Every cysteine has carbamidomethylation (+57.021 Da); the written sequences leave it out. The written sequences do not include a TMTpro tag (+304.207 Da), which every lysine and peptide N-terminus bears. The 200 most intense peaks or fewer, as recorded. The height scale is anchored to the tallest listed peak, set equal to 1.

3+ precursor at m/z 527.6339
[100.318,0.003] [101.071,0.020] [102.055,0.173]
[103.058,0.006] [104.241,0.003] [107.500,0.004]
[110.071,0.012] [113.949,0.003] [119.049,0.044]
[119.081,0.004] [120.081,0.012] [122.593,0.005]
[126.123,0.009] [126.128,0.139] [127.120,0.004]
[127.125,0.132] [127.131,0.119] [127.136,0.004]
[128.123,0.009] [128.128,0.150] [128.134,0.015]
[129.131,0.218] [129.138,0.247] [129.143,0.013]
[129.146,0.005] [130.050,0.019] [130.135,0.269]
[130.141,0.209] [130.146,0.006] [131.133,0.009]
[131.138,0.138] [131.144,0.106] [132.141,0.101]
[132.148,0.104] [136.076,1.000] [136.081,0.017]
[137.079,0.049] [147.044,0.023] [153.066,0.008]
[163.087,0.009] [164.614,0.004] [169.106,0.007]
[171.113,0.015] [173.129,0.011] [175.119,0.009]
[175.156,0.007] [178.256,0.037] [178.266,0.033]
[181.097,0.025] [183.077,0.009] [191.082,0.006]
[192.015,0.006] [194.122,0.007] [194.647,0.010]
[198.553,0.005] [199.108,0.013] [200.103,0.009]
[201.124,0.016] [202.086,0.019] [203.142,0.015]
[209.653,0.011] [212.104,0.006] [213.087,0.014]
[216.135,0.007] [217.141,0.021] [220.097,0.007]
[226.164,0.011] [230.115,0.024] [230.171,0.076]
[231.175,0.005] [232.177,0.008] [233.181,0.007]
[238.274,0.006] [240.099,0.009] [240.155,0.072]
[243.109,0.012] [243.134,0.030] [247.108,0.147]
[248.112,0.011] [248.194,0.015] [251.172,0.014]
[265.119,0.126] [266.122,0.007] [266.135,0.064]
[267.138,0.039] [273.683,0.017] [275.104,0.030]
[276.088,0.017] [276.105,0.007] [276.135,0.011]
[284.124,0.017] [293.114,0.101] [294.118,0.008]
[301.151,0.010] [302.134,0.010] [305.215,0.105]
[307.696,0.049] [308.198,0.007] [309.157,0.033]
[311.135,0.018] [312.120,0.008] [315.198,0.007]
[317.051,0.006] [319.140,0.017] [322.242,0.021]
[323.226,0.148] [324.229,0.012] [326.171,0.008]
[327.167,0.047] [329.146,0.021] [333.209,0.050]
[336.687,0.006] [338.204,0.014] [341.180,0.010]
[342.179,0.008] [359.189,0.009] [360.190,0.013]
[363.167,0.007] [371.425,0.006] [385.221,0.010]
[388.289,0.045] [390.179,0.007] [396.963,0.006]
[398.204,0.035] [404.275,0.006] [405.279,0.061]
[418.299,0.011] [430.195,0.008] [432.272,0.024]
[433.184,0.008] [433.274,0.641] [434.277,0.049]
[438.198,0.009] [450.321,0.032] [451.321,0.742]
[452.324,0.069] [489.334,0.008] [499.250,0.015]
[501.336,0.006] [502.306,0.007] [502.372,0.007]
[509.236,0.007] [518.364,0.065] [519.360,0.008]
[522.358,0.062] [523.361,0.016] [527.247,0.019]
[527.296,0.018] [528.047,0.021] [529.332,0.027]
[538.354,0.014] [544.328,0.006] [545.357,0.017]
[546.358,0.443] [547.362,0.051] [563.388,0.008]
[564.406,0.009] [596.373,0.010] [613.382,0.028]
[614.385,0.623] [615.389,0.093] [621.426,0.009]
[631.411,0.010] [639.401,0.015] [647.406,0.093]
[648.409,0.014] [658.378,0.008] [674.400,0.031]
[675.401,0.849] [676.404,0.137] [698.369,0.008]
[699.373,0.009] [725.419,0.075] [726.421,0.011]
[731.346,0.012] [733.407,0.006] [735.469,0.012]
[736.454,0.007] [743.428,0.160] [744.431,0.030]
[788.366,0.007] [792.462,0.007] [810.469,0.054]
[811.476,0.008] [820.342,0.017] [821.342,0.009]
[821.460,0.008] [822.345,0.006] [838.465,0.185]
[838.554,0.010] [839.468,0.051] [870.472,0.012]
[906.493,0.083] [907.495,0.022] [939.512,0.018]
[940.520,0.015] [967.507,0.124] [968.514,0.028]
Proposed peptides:
1) QIEYEYK, very strong, 99%
Molecular formula: C61[13C]14H115N11[15N]4O21 | Calculated monoisotopic mass: 1579.8743 Da | Precursor mass error: +3.5 ppm | Backbone bonds with an ion: 6 of 6 | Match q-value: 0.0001 | Protein's organism: Mus musculus | Residues the ladder does not order: none
Assigned peaks: 136.076 -> Imm-Y; 675.401 -> b3; 451.321 -> y1; 433.274 -> b1; 614.385 -> y2; 546.358 -> b2; 130.135 -> reporter ion; 129.138 -> reporter ion; 129.131 -> reporter ion; 130.141 -> reporter ion; 838.465 -> b4; 102.055 -> Imm-E; 743.428 -> y3; 128.128 -> reporter ion; 126.128 -> reporter ion; 131.138 -> reporter ion; 676.404 -> b3 isotope; 127.125 -> reporter ion; 265.119 -> int(EY-CO); 967.507 -> b5; 127.131 -> reporter ion; 131.144 -> reporter ion; 305.215 -> cleaved tag; 132.148 -> reporter ion; 293.114 -> int(EY); 132.141 -> reporter ion; 615.389 -> y2 isotope; 647.406 -> a3; 906.493 -> y4; 725.419 -> y3-H2O; 452.324 -> y1 isotope; 518.364 -> a2; 405.279 -> a1; 810.469 -> a4; 839.468 -> b4 isotope; 547.362 -> b2 isotope; 434.277 -> b1 isotope; 137.079 -> Imm-Y isotope; 307.696 -> y2^2; 744.431 -> y3 isotope; 275.104 -> int(EY-H2O); 243.134 -> int(IE); 968.514 -> b5 isotope; 529.332 -> b2-NH3; 907.495 -> y4 isotope; 101.071 -> Imm-Q; 939.512 -> a5; 128.134 -> reporter ion; 940.520 -> a5 isotope; 648.409 -> a3 isotope; 129.143 -> reporter ion; 226.164 -> y1^2; 726.421 -> y3-H2O isotope; 596.373 -> y2-H2O; 126.123 -> reporter ion; 131.133 -> reporter ion; 128.123 -> reporter ion; 811.476 -> a4 isotope; 294.118 -> int(EY) isotope; 658.378 -> b3-NH3; 266.122 -> int(EY-CO) isotope; 276.105 -> int(EY-H2O) isotope; 308.198 -> y2^2 isotope; 103.058 -> Imm-E isotope; 130.146 -> reporter ion; 127.120 -> reporter ion; 127.136 -> reporter ion

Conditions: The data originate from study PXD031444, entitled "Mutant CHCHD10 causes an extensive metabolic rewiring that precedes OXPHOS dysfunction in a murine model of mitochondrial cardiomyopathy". Organism(s): Mus musculus. The sample: material: heart. The peptides result from digestion with trypsin. MS2 spectra: HCD, acquired on Orbitrap Fusion Lumos.